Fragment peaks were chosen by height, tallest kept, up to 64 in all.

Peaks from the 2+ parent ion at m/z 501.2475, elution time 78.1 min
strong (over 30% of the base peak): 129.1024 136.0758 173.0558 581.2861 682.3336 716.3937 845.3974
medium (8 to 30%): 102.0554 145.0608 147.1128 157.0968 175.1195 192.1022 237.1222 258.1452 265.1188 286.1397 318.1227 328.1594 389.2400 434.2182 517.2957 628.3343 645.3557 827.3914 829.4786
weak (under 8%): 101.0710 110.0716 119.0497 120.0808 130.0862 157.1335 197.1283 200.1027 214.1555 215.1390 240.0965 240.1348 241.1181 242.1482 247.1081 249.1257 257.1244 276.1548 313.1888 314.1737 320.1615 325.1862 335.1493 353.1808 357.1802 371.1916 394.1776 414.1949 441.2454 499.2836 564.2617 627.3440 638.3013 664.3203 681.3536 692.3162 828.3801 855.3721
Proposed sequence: GVYTFVC(cam)R
Est. probability: 99%
Mods: carbamidomethylation on C7
Formula: C45H68N12O12S
Error: +0.4 ppm
Explained intensity: 54%
Cleavages seen: 6 of 7
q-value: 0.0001
Precursor neutral mass: 1000.480 Da
Order taken from the database: G1-V2
Explained peaks: 120.0808 F immonium, 129.1024 a2, 136.0758 Y immonium, 157.0968 b2, 175.1195 y1, 237.1222 internal YT-CO, 247.1081 internal YT-H2O, 249.1257 internal TF, 265.1188 internal YT, 318.1227 y2-NH3, 320.1615 b3, 335.1493 y2, 414.1949 y6-H2O++, 434.2182 y3, 564.2617 y4-NH3, 581.2861 y4, 664.3203 y5-H2O, 682.3336 y5, 845.3974 y6

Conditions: Digestion was done with trypsin. The experiment used Q Exactive as its mass spectrometer.